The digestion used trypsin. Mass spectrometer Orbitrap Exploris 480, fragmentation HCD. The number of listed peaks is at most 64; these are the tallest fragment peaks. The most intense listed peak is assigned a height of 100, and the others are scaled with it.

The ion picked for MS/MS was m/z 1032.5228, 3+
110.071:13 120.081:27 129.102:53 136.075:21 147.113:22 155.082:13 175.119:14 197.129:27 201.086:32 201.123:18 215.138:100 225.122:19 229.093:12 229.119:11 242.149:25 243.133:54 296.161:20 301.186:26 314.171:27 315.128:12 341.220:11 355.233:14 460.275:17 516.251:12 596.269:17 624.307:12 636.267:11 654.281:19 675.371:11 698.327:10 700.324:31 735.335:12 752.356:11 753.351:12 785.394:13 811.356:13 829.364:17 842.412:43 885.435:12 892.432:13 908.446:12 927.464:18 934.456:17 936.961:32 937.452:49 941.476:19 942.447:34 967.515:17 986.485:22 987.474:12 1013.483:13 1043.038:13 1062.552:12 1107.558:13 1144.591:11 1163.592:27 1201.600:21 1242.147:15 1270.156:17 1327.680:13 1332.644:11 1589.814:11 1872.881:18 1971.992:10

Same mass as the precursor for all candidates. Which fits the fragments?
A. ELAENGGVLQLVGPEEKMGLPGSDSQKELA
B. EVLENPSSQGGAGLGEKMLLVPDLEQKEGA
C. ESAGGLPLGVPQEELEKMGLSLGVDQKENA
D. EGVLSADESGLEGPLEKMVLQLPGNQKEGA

It's A: ELAENGGVLQLVGPEEKMGLPGSDSQKELA.

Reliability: 99%
Matched peaks:
ion	m/z
a(2)	215.14
b(2)	243.13
internal AE	201.09
y(18)^2	936.96
y(22)^2	1163.59
b(3)	314.17
internal LQ	242.15
y(19)^2	986.49
y(12)	1201.60
b(3)-18	296.16
b(7)-17	654.28
b(2)-18	225.12
y(18)	1872.88
y(25)^2	1270.16
b(6)-18	596.27
y(4)	460.28
y(9)	934.46
internal LQL	355.23
y(10)-18	1013.48
b(11)-17	1107.56
internal GP	155.08
y(20)^2	1043.04
b(8)-17	753.35
y(10)^2	516.25
internal NGG	229.09
y(17)^2	908.45
internal AEN	315.13
y(13)	1332.64
y(15)	1589.81
y(6)	675.37
internal VLQ	341.22
y(11)	1144.59
b(8)-18	752.36
y(19)	1971.99